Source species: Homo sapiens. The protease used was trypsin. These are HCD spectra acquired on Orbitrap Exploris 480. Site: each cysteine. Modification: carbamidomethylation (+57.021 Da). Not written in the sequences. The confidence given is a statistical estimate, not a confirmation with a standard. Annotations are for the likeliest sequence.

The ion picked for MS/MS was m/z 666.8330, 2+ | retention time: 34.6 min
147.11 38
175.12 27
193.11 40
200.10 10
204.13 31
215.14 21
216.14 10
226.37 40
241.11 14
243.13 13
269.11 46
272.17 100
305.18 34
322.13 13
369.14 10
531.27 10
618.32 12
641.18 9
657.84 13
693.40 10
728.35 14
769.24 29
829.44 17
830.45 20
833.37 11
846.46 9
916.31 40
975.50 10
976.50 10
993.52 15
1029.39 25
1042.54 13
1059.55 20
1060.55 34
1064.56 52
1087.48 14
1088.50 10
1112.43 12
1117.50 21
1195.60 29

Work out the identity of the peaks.
147.11 (y1 +K), 846.46 (y7), 993.52 (y8 +F), 1064.56 (y9 +A), 1195.60 (y10 +M), 269.11 (b2 +HM), 728.35 (b6), 1087.48 (b9 +CQA), 976.50 (y8-NH3), 322.13 (b3-H2O), 241.11 (a2)

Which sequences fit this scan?
HMAFQLCQAVK
P(correct): 0.99

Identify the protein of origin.
Dual specificity protein kinase CLK2 (CLK2, P49760), residues 269 to 279.